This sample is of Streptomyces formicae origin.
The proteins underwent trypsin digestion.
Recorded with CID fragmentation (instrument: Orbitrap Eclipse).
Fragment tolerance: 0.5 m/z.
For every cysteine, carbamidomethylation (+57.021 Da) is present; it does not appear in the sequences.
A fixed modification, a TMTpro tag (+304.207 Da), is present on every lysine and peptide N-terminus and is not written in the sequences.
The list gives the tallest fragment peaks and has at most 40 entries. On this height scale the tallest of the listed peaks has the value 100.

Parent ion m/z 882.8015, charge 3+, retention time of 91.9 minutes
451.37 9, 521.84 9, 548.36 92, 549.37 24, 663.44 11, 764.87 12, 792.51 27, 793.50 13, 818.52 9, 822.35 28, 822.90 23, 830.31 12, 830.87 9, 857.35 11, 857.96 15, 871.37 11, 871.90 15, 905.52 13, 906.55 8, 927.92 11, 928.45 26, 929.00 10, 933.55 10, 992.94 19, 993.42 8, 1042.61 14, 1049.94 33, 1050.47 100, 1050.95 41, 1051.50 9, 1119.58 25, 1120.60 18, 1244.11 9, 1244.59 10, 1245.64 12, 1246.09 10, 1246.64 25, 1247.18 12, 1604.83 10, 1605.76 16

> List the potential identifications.
SDVLVDADWVEAHIEDPK 0.99

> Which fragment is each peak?
451.37 y1, 521.84 y6²⁺, 548.36 y2, 549.37 y2 13C, 663.44 y3, 764.87 y10²⁺, 792.51 y4, 793.50 y4 13C, 818.52 b5, 822.35 y11²⁺, 857.35 y12²⁺, 871.90 b13²⁺, 905.52 y5, 906.55 y5 13C, 928.45 b14²⁺, 933.55 b6, 992.94 b15²⁺, 1042.61 y6, 1050.47 b16²⁺, 1119.58 b8, 1120.60 b8 13C, 1604.83 b12

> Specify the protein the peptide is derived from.
Sulfurtransferase (KY5_3789c, A0A291QBE7), residues 4 to 21.

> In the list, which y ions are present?
y1, y2, y3, y4, y5, y6, y10, y11 and y12.